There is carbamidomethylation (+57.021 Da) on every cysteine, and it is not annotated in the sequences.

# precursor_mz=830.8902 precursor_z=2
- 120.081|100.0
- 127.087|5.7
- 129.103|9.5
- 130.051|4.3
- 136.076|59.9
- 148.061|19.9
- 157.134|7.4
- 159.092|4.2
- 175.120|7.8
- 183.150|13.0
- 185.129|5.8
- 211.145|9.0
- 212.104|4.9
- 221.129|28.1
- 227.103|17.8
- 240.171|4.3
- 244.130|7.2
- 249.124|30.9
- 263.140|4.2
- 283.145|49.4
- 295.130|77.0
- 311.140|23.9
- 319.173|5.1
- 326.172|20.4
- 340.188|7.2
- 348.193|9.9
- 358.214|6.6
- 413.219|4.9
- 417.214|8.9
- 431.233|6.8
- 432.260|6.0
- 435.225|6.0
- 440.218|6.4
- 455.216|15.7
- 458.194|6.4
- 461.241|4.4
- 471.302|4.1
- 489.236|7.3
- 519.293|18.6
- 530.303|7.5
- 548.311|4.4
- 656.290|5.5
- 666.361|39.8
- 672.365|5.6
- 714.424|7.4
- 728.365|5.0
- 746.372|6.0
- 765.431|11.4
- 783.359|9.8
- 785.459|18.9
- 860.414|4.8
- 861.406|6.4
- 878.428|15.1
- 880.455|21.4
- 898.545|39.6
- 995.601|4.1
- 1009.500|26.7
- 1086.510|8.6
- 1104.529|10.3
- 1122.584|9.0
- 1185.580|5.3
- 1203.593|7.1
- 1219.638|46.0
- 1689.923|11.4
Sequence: TFVSLSENPEVYFE, probability 0.99
Modified residues: none
Molecular formula: C77H109N15O26
Error: -0.6 ppm
Intensity explained: 58%
Bonds covered: 9 of 13
Precursor neutral mass: 1659.766 Da
Ion assignments:
imm. F: 120.081
y2: 295.130
imm. Y: 136.076
int YF-CO: 283.145
b2: 249.124
a2: 221.129
int YF: 311.140
int PEV: 326.172
y1: 148.061
int PE: 227.103
b8: 878.428
b10: 1104.529
b3: 348.193
y6: 783.359
b4-H2O: 417.214
b10-H2O: 1086.510
b5-H2O: 530.303
int PEVY: 489.236
b11: 1203.593
b8-NH3: 861.406
int NPEV: 440.218
y3: 458.194
b7-H2O: 746.372
b4: 435.225
b11-H2O: 1185.580
int NP: 212.104
b8-H2O: 860.414
b5: 548.311
y1-H2O: 130.051
int VY: 263.140

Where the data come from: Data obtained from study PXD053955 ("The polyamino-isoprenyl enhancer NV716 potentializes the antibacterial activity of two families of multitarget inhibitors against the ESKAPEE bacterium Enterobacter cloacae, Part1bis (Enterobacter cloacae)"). Organism(s): Enterobacter cloacae. Recorded for this sample: strain: ATCC 23355; material: cell lysate; extract: streptavidin enrichment of click-labelled proteins. Enzymatic digestion was performed using trypsin. Spectra were acquired on Q Exactive Plus. Processing: isotope clusters collapsed and converted to charge 1; other peaks left as measured.